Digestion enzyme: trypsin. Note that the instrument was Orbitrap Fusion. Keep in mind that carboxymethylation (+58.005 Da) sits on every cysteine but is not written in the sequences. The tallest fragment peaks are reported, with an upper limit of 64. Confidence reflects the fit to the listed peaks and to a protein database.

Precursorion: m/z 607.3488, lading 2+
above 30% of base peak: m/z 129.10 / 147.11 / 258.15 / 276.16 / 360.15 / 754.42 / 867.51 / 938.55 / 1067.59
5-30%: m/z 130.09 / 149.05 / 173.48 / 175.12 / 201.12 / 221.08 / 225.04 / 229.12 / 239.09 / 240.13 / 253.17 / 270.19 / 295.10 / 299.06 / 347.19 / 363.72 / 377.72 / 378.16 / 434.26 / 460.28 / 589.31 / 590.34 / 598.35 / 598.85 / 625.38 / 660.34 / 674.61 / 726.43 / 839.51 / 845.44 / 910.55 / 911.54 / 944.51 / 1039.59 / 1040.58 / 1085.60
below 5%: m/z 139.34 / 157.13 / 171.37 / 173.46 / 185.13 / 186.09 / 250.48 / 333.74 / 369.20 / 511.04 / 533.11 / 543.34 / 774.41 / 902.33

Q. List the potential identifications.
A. LRVANAELAEK, 0.99

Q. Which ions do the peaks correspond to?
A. 147.11 = y1; 276.16 = y2; 347.19 = y3; 460.28 = y4; 845.44 = y8; 944.51 = y9; 270.19 = b2; 625.38 = b6; 754.42 = b7; 377.72 = b7++; 867.51 = b8; 434.26 = b8++; 938.55 = b9; 1067.59 = b10; 129.10 = y1-H2O; 130.09 = y1-NH3; 258.15 = y2-H2O; 253.17 = b2-NH3; 369.20 = b7-NH3++; 726.43 = a7; 839.51 = a8; 910.55 = a9; 1039.59 = a10; 598.35 = prec-H2O++; 157.13 = int(LA-CO); 185.13 = int(LA); 186.09 = int(AN)

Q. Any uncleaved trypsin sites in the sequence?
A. 1; cleavage was missed after R2.

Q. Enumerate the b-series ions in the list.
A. b2, b6, b7, b8, b9 and b10.